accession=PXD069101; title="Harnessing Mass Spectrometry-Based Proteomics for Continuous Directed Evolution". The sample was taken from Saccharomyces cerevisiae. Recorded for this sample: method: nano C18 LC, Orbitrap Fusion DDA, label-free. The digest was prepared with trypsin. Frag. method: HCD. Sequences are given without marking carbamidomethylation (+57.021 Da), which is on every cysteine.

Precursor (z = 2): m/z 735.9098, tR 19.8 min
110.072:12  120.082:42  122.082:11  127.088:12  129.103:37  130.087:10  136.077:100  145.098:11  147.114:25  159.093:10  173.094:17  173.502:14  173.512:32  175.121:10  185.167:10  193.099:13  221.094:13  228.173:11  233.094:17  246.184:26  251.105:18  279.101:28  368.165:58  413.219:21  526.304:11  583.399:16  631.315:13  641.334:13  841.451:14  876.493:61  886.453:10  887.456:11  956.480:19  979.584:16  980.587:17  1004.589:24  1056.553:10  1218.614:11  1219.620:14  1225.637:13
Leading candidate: GYFVKPTVFADVK (prob. 99%)
Mods: none
Elemental formula: C72H107N15O18
Calculated mass: 1469.7919 Da
Error: +9.0 ppm
Cleavages seen: 6 of 12
Precursor neutral mass: 1469.805 Da
Fragment annotation: 147.114 y1, 246.184 y2, 876.493 y8, 1004.589 y9, 221.094 b2, 368.165 b3, 1225.637 b11, 129.103 y1-H2O, 130.087 y1-NH3, 228.173 y2-H2O, 193.099 a2, 631.315 PTVFAD internal, 120.082 imm(F), 136.077 imm(Y)